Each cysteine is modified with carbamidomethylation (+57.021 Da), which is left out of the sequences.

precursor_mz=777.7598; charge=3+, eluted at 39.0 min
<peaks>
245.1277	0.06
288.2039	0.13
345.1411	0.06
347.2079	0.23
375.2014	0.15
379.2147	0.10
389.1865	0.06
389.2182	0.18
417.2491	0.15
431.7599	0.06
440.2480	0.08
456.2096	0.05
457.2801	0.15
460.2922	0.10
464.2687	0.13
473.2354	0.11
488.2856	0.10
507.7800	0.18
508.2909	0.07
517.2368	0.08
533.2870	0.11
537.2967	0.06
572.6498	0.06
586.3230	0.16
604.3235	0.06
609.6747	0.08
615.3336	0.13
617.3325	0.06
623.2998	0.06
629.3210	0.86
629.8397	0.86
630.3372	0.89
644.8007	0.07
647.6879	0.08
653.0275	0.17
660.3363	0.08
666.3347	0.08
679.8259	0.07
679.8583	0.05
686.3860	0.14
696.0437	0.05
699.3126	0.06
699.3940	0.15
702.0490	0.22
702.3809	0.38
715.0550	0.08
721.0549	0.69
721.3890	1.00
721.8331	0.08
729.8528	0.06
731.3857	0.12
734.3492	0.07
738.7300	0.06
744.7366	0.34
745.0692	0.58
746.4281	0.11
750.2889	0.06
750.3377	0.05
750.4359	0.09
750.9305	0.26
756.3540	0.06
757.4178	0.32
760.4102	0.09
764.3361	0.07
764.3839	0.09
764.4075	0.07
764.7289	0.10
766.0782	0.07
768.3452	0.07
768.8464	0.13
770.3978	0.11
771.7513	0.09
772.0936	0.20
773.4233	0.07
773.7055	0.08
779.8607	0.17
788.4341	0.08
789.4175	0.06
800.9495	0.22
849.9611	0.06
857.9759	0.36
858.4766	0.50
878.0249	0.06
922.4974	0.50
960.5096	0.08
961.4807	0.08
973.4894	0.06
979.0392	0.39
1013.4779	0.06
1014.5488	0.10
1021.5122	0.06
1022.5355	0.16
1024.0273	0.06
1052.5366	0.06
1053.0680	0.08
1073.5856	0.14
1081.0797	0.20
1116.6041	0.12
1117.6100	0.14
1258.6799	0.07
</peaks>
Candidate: VAGFLENTKIPFSGIKPDEIR (99%)
Precursor error: -2.5 ppm; Backbone bonds with an ion: 16 of 20; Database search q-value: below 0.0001
Annotation: 721.3890 -> y_19+++ 13C; 630.3372 -> y_11++ 13C; 629.8397 -> y_11++; 629.3210 -> y_5; 721.0549 -> y_19+++; 745.0692 -> y_20+++ 13C; 922.4974 -> y_16++; 858.4766 -> y_15++ 13C; 979.0392 -> y_17++; 702.3809 -> y_18+++ 13C; 857.9759 -> y_15++; 744.7366 -> y_20+++; 757.4178 -> y_6; 347.2079 -> a_4; 800.9495 -> y_14++; 702.0490 -> y_18+++; 1081.0797 -> y_19++; 772.0936 -> prec-NH3+++; 507.7800 -> y_9++; 389.2182 -> int. AGFL; 1022.5355 -> b_19++; 375.2014 -> b_4; 417.2491 -> y_3; 686.3860 -> y_12++; 1073.5856 -> b_10; 288.2039 -> y_2; 464.2687 -> y_8++; 1116.6041 -> y_20++; 731.3857 -> b_7; 473.2354 -> int. ENTK; 1014.5488 -> y_9; 488.2856 -> b_5; 379.2147 -> y_6++; 460.2922 -> a_5; 750.4359 -> y_13++; 771.7513 -> prec-H2O+++; 960.5096 -> b_9; 1258.6799 -> y_11; 617.3325 -> b_6; 537.2967 -> b_10++; 345.1411 -> int. ENT

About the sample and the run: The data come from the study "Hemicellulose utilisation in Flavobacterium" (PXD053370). Material from Flavobacterium sp. F52 was analysed. Conditions of this sample: strain: DSM2064 (UW101); material: whole cells; medium: minimal A medium with glucose. The peptides come from proteins digested with trypsin. Which instrument? Orbitrap Fusion.